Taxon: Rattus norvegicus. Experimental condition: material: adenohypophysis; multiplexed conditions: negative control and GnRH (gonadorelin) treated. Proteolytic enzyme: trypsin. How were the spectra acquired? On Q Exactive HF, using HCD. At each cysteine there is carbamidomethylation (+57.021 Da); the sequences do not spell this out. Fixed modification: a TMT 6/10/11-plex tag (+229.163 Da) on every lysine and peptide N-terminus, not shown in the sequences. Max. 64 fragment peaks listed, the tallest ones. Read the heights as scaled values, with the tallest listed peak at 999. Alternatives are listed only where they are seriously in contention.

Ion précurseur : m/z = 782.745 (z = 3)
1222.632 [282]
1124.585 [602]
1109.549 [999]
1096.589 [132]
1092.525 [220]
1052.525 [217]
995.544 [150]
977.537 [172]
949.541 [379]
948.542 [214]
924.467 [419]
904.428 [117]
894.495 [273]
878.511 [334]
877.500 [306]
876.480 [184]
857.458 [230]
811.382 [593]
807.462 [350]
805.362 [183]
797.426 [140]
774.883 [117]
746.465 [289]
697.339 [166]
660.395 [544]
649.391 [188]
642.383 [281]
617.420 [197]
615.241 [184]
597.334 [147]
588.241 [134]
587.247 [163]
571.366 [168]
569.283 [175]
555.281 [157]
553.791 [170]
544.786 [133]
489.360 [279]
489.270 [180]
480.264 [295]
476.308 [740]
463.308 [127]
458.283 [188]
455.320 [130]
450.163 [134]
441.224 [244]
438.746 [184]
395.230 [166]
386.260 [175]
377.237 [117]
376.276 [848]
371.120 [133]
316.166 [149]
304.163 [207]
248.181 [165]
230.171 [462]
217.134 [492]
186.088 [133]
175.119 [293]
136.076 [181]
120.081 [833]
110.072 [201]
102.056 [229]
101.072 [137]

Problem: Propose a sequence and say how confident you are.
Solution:
* FVPSFSTEIGQLNQQHER 99%

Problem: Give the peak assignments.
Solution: imm Q (101.072) | imm E (102.056) | imm H (110.072) | imm F (120.081) | y1 (175.119) | GQ internal (186.088) | tag ion (230.171) | y2 (304.163) | b1 (377.237) | y3 (441.224) | b2 (476.308) | y9(2+) (555.281) | y4 (569.283) | b4-18 (642.383) | b4 (660.395) | y5 (697.339) | b5 (807.462) | y6 (811.382) | b6-18 (876.480) | b6 (894.495) | y7 (924.467) | b7-18 (977.537) | b7 (995.544) | y8 (1052.525) | y9-17 (1092.525) | a8 (1096.589) | y9 (1109.549) | b8 (1124.585) | y10 (1222.632)